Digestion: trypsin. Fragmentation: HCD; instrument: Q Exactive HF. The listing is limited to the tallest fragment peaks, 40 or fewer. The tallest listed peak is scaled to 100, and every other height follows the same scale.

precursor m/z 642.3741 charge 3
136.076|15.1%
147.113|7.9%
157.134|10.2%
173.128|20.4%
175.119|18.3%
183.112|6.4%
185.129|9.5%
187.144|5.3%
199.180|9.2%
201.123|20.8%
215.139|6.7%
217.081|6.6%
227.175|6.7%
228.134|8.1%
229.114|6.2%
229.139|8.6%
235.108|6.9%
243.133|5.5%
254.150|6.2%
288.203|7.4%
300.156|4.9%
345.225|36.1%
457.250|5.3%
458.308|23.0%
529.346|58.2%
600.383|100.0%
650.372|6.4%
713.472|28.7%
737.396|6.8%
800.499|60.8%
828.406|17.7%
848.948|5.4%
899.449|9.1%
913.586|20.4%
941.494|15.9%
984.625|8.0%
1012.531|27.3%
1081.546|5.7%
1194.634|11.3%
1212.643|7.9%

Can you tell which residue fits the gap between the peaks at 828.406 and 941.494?
The match is leucine or isoleucine (L/I): gap 113.088, residue mass 113.084.

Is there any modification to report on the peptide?
No reportable modification.

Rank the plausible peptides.
- IKNLEDDIALSLAALGIR: 99%

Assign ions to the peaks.
157.134 → IA-CO internal
173.128 → LS-CO internal
175.119 → y1
183.112 → LS-H2O internal
185.129 → IA internal
201.123 → LS internal
215.139 → LE-CO internal
228.134 → NL internal
243.133 → LE internal
288.203 → y2
300.156 → DIA internal
345.225 → y3
458.308 → y4
529.346 → y5
600.383 → y6
713.472 → y7
800.499 → y8
828.406 → b7
913.586 → y9
941.494 → b8
984.625 → y10
1012.531 → b9
1194.634 → b11-H2O
1212.643 → b11

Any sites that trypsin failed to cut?
1; cleavage was missed after K2.

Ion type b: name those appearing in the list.
b7, b8, b9 and b11.

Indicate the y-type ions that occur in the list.
y1, y2, y3, y4, y5, y6, y7, y8, y9 and y10.